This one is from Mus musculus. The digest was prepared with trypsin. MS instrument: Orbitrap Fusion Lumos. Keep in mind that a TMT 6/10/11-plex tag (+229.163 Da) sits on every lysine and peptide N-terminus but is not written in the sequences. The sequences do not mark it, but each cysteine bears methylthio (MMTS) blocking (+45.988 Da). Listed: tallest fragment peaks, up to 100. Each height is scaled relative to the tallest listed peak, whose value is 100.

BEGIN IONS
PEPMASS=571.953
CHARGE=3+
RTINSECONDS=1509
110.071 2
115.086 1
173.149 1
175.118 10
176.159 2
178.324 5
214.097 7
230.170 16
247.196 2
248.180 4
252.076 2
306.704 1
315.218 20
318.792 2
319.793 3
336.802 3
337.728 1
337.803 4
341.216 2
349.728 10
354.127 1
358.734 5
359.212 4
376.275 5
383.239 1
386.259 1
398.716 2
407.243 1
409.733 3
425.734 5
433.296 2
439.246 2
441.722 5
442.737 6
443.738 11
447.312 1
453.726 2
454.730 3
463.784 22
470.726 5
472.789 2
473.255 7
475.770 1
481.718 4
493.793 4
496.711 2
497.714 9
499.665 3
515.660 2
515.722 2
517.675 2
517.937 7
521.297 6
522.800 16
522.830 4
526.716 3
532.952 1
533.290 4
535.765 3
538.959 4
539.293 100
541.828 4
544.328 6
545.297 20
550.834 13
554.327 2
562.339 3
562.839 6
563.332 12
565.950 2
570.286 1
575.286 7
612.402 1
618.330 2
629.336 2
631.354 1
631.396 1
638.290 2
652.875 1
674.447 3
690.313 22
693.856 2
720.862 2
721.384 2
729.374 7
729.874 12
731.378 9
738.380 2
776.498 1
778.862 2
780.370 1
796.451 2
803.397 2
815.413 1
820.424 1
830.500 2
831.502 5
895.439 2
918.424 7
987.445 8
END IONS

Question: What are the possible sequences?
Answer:
#1 ETDDIDS(ph)PKR [secure, 99%]

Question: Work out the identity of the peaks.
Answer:
539.293: precursor-H3PO4(3+)
463.784: y6-H3PO4(2+)
690.313: b4
315.218: y3(2+)
230.170: intact tag
175.118: y1
349.728: y4-H3PO4(2+)
987.445: b7-H3PO4
575.286: b3
918.424: b6
521.297: y7-H3PO4(2+)
359.212: b1
629.336: y9-H3PO4(2+)
398.716: y4(2+)
803.397: b5
565.950: precursor-H2O(3+)
721.384: b9-H3PO4(2+)
306.704: y3-NH3(2+)
570.286: y7(2+)
407.243: y5-H3PO4(2+)
612.402: y3-NH3

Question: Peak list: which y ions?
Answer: y1, y3, y4 and y7.

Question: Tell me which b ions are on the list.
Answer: b1, b3, b4, b5 and b6.

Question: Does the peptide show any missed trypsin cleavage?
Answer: The count is 1, after K9.